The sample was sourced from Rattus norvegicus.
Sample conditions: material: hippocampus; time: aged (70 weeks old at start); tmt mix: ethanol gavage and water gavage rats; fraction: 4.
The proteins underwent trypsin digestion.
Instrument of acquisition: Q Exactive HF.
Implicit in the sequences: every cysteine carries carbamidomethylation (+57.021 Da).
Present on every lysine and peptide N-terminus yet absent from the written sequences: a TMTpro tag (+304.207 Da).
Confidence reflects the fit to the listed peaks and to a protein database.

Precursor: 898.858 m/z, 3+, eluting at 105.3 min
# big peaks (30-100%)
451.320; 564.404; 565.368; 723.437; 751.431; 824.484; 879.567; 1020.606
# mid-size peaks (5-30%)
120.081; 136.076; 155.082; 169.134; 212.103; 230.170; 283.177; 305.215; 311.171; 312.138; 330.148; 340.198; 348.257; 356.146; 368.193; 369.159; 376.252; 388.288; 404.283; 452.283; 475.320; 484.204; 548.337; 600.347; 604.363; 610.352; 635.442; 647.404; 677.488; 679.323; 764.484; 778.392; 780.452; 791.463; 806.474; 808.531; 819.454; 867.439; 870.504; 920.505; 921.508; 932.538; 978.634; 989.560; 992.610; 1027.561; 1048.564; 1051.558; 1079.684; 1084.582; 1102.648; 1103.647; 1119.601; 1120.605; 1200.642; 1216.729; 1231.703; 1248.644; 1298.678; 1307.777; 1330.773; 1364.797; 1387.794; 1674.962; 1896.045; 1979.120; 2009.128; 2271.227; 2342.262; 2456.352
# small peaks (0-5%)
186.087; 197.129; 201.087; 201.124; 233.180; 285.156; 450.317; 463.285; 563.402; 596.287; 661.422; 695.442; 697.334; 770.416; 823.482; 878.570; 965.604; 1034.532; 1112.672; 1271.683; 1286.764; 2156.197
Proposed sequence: ASFITPVPGGVGPMTVAMLLK
Chance of being right: 0.99
Other contenders: none close
Molecular formula: C112[13C]14H210N24[15N]4O31S2; Matched intensity: 52%; Backbone bonds with an ion: 16 of 20; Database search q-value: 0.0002
Fragment matches: 120.081 [Imm-F]; 155.082 [PG internal]; 169.134 [PV-28 internal]; 197.129 [PV internal]; 201.124 [TV internal]; 212.103 [PGG internal]; 305.215 [whole tag]; 311.171 [VPGG internal]; 312.138 [PMT-18 internal]; 330.148 [PMT internal]; 348.257 [a(1)]; 368.193 [PGGVG internal]; 376.252 [b(1)]; 451.320 [y(1)]; 463.285 [b(2)]; 564.404 [y(2)]; 610.352 [b(3)]; 677.488 [y(3)]; 695.442 [a(4)]; 723.437 [b(4)]; 780.452 [y(13)-18^2+]; 806.474 [b(5)-18]; 808.531 [y(4)]; 824.484 [b(5)]; 879.567 [y(5)]; 978.634 [y(6)]; 992.610 [a(7)]; 1020.606 [b(7)]; 1079.684 [y(7)]; 1231.703 [b(10)]; 1307.777 [y(9)]; 1330.773 [b(11)]; 1364.797 [y(10)]; 1387.794 [b(12)]; 1674.962 [y(14)]
Probable second peptide in the scan: DLSAAGIGLLAAATQSLSM(ox)PASLGR, charge 3, m/z 897.83; its peaks: 600.347 [y(6)]; 819.454 [b(6)]; 932.538 [b(7)]; 989.560 [b(8)]; 1034.532 [y(10)]; 1102.648 [b(9)]; 1286.764 [b(11)]